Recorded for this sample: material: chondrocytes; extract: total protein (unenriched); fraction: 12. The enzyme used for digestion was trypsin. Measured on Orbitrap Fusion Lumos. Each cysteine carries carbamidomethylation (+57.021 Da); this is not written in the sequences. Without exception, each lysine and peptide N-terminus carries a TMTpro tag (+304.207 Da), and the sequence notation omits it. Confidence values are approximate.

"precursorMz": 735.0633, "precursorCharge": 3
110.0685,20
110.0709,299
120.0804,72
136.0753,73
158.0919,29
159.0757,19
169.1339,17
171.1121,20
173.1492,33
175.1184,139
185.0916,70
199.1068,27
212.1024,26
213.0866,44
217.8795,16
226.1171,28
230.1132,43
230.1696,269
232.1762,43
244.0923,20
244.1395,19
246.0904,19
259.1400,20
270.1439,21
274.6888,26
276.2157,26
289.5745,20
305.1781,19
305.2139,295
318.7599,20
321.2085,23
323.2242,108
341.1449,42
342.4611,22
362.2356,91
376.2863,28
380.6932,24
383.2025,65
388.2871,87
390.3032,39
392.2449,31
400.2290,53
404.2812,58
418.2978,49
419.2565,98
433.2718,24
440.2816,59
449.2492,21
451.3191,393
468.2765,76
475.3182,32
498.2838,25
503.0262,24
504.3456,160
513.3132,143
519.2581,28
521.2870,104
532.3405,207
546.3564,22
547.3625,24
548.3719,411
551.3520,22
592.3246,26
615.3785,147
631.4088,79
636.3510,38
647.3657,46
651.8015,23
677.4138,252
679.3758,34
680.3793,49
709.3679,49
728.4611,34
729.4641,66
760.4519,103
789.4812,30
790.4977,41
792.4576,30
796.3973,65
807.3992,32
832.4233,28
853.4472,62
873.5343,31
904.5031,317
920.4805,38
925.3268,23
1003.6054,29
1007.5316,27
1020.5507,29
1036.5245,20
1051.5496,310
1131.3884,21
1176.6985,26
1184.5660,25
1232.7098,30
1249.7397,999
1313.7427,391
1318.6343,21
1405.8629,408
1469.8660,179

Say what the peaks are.
451.3191 y1 +K, 548.3719 y2 +P, 274.6888 y2²⁺, 760.4519 y4 +PD, 873.5343 y5 +I, 392.2449 b1 +S, 521.2870 b2 +E, 709.3679 b4 +ST, 796.3973 b5 +S, 120.0804 F immonium, 305.2139 whole tag

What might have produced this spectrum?
SESTSGTTQFIPDPK [confident]